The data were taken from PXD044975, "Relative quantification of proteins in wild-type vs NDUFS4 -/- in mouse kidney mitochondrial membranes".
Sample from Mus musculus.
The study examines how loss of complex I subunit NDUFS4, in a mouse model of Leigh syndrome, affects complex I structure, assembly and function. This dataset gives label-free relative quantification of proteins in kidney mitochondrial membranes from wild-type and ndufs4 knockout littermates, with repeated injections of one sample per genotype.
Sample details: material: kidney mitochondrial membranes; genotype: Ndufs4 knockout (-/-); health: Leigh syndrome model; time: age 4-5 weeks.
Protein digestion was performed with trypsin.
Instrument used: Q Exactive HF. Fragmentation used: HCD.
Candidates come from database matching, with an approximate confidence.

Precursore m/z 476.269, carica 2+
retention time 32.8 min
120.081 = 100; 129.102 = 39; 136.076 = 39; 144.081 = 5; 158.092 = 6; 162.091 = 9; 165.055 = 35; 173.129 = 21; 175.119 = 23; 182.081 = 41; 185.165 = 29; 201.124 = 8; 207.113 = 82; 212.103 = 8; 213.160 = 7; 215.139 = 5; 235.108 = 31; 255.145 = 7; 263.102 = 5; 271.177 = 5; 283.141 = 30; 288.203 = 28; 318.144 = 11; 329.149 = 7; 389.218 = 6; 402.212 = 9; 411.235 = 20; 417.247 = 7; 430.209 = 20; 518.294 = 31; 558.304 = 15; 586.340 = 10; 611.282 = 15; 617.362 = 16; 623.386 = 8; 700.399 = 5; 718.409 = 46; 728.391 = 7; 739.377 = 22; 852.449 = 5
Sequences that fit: {"VLKPGGAFY": "near certain"}
Modified residues: none
Elemental formula: C47H70N10O11
Calculated monoisotopic mass: 950.5226 Da
Backbone bonds with an ion: 4 of 8
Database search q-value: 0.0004
Observed mass: 950.523 Da
Cleavage: one end was not made by the enzyme
Order not shown by the fragments: V1-L2, P4-A7
Ions assigned:
120.081,immonium F
136.076,immonium Y
182.081,y1
185.165,a2
212.103,internal PGG
213.160,b2
283.141,internal PGGA
329.149,y2
430.209,internal PGGAF
611.282,y6
623.386,b7
739.377,y7